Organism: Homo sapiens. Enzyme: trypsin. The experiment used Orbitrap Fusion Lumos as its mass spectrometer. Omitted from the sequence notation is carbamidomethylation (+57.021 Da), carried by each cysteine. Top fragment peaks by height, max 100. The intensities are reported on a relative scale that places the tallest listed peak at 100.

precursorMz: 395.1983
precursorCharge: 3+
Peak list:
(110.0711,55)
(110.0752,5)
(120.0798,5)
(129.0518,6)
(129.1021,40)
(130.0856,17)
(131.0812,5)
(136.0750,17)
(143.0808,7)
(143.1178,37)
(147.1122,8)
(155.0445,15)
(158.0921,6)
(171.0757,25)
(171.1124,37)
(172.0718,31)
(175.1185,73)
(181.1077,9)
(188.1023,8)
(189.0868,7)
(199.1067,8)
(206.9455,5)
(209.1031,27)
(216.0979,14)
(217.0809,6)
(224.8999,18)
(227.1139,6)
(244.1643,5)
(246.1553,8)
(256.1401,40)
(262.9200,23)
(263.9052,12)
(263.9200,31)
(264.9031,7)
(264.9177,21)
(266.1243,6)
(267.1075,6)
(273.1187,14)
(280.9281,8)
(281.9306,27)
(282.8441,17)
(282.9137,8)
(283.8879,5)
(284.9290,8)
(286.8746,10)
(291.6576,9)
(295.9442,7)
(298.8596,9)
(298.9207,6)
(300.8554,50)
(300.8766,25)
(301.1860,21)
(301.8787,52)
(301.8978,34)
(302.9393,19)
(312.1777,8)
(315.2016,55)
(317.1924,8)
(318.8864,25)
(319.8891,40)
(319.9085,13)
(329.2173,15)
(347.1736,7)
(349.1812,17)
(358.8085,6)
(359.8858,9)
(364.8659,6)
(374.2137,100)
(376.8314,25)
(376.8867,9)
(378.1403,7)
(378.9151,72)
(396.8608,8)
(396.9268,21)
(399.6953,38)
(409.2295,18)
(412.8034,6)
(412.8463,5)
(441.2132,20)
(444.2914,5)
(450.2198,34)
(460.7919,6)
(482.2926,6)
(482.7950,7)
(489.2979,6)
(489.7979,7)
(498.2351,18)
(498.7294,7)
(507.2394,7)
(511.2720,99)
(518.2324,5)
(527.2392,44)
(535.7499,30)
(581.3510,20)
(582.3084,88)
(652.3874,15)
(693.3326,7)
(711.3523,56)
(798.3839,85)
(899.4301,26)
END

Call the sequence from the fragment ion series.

Neutral mass 1182.573 Da (precursor m/z 395.1983, 3+).

With water plus a proton (19.018) as the starting point, the y ladder from the C-terminus reads:
y1 175.1185: +156.1007 = R
y2 246.1553: +71.0368 = A
y3 317.1924: +71.0371 = A
y4 374.2137: +57.0213 = G
y5 511.2720: +137.0583 = H
y6 582.3084: +71.0364 = A
y7 711.3523: +129.0439 = E
y8 798.3839: +87.0316 = S
y9 899.4301: +101.0462 = T
From the last y ion up to MH+: 284.15 = a mass that would fit Q + R

Partial sequence: <gap 284.15>TSEAHGAAR.

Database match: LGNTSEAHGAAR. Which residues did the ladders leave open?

Gap 284.15 -> LGN (284.148)
The whole peptide comes to 1182.574 Da, against 1182.573 measured.

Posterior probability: 99%
Fragment matches: 374.2137 -> y4, 511.2720 -> y5, 582.3084 -> y6, 798.3839 -> y8, 175.1185 -> y1, 711.3523 -> y7, 110.0711 -> imm H, 527.2392 -> y11-NH3(2+), 256.1401 -> y5(2+), 399.6953 -> y8(2+), 171.1124 -> b2, 143.1178 -> a2, 450.2198 -> y9(2+), 172.0718 -> GN internal, 535.7499 -> y11(2+), 209.1031 -> AH internal, 899.4301 -> y9, 171.0757 -> TS-H2O internal, 441.2132 -> y9-H2O(2+), 498.2351 -> y10-H2O(2+), 273.1187 -> GNT internal, 216.0979 -> NT internal, 291.6576 -> y6(2+), 181.1077 -> AH-CO internal, 188.1023 -> NT-CO internal, 317.1924 -> y3, 246.1553 -> y2, 189.0868 -> TS internal, 507.2394 -> y10(2+), 143.0808 -> AA internal, 347.1736 -> y7-H2O(2+), 498.7294 -> y10-NH3(2+), 158.0921 -> y1-NH3, 217.0809 -> SE internal, 266.1243 -> AHG internal